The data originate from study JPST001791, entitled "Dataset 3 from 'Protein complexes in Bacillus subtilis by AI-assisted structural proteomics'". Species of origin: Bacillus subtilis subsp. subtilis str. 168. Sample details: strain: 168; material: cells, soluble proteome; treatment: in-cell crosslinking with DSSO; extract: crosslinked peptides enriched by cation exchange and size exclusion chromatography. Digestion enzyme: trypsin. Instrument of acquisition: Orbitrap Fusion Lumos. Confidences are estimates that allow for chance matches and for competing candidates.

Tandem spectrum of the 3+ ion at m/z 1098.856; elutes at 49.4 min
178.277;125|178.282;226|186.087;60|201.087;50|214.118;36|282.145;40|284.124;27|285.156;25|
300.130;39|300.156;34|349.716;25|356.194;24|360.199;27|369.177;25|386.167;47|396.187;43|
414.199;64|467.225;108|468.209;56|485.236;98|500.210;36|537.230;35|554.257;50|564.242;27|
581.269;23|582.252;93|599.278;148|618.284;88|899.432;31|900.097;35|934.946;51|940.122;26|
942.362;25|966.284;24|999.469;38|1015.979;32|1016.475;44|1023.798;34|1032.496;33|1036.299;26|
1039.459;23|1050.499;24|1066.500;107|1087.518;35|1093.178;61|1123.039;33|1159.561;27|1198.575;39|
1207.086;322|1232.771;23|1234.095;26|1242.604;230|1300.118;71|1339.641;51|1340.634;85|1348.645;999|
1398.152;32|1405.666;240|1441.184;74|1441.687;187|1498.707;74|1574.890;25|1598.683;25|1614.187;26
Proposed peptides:
  EAVNANPDAPALTYSGQTLSYRELDEEANR (0.90)
Theoretical neutral mass: 3293.5436 Da; Share of listed intensity explained: 73%; Bond coverage: 13 of 29; Source protein: Surfactin synthase subunit 3 (srfAC, Q08787); Protein positions: 472-501; Organism: Bacillus subtilis; Precursor neutral mass: 3293.546 Da; Stretches of unproven order: E1-A2, P10-A11, Y14-D25, A28-R30
Assigned peaks:
1348.645,y24++
1207.086,y21++
1405.666,y25++
1242.604,y22++
1441.687,y26++ iso1
599.278,b6+
467.225,b5-H2O+
1066.500,y18++
485.236,b5+
582.252,b6-NH3+
618.284,y5+
1441.184,y26++
1300.118,y23++
414.199,b4+
1093.178,p-NH3+++
186.087,int NA
468.209,b5-NH3+
1339.641,y24-H2O++
201.087,b2+
1016.475,y17++ iso1
396.187,b4-H2O+
282.145,b3-H2O+
300.130,int NAN
1198.575,y21-NH3++
214.118,int VN
300.156,b3+
1123.039,y19++
1015.979,y17++
360.199,y3+
284.124,int PDA
1234.095,y22-NH3++
285.156,int AVN
356.194,int AVNA
581.269,b6-H2O+